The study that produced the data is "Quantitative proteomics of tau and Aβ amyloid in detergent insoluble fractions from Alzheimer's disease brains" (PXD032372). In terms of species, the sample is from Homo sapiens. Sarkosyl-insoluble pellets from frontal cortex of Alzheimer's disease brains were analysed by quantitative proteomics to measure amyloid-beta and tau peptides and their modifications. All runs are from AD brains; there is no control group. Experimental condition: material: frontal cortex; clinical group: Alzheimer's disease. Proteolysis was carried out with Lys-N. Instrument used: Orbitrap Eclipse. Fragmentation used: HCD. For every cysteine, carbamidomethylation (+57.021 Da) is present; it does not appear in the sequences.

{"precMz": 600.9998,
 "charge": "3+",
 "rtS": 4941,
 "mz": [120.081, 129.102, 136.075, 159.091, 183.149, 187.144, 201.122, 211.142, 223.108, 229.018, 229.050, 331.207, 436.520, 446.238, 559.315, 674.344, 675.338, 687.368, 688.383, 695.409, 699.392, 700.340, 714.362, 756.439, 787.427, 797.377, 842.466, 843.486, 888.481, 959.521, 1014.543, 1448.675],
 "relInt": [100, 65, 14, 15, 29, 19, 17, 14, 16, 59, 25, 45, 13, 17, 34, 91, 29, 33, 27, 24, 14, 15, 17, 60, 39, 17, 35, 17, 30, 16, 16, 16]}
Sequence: KPGLPTTFATLDIDGVR 99%
Chemical formula: C81H133N21O25
Calculated monoisotopic mass: 1799.9781 Da
Precursor mass error: -0.3 ppm
Intensity explained: 50%
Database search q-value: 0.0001
Source protein: Gephyrin (GPHN, Q9NQX3)
Residues: 602-618
Taxon: Homo sapiens
Neutral mass: 1799.978 Da
Peak identities: 120.081 -> imm F, 674.344 -> y6, 331.207 -> y3, 787.427 -> y7, 842.466 -> b8, 559.315 -> y5, 888.481 -> y8, 183.149 -> int. LP-CO, 695.409 -> b7, 446.238 -> y4, 1014.543 -> b10, 959.521 -> y9, 211.142 -> int. LP